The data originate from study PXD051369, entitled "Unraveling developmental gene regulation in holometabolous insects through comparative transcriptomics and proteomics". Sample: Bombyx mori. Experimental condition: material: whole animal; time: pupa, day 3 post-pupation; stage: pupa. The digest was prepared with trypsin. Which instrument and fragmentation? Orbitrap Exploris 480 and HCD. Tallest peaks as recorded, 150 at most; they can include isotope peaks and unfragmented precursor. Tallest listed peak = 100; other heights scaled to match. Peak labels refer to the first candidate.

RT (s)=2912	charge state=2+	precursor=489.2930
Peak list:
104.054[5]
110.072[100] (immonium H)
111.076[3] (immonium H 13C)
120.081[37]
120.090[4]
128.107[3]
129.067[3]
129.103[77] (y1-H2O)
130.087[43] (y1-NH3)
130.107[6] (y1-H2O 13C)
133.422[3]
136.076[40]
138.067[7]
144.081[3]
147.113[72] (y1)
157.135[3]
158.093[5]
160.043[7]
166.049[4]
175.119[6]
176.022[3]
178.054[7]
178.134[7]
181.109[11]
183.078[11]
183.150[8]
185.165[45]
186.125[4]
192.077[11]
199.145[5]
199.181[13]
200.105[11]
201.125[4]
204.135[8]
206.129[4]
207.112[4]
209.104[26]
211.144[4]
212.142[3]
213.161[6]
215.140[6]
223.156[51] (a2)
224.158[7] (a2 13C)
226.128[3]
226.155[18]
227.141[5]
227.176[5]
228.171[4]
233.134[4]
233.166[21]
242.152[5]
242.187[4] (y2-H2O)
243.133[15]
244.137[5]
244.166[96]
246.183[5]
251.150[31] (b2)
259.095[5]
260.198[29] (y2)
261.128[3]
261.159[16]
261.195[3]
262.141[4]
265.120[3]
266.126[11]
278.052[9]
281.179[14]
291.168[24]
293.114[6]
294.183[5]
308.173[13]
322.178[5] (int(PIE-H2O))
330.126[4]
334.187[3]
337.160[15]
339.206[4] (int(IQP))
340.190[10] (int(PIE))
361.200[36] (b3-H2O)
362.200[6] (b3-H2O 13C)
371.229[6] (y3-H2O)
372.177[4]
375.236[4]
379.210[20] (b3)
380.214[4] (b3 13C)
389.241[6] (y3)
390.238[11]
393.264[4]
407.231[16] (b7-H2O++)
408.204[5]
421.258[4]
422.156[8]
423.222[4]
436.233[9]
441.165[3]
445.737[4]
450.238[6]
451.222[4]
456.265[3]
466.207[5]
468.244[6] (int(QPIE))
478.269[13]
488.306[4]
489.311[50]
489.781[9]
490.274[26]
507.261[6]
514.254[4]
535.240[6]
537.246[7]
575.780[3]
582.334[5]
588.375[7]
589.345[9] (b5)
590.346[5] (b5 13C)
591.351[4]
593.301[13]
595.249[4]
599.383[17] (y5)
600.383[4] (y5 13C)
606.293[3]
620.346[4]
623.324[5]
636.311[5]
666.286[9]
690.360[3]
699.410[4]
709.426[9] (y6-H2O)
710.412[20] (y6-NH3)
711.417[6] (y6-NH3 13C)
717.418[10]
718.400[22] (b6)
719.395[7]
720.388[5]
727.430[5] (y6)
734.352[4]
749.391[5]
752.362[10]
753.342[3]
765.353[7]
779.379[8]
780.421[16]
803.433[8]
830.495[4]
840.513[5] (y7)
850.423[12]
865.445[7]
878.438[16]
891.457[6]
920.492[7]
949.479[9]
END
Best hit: HIQPIELK (confidence 0.99)
Mass error: +0.9 ppm; Intensity explained: 38%; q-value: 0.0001; Precursor neutral mass: 976.571 Da
Probably co-isolated: IVAHQAEEIAYPK/3 at m/z 490.27, with 213.161 is b2, 244.166 is y2, 421.258 is b4, 478.269 is y4, 591.351 is y5, 878.438 is b8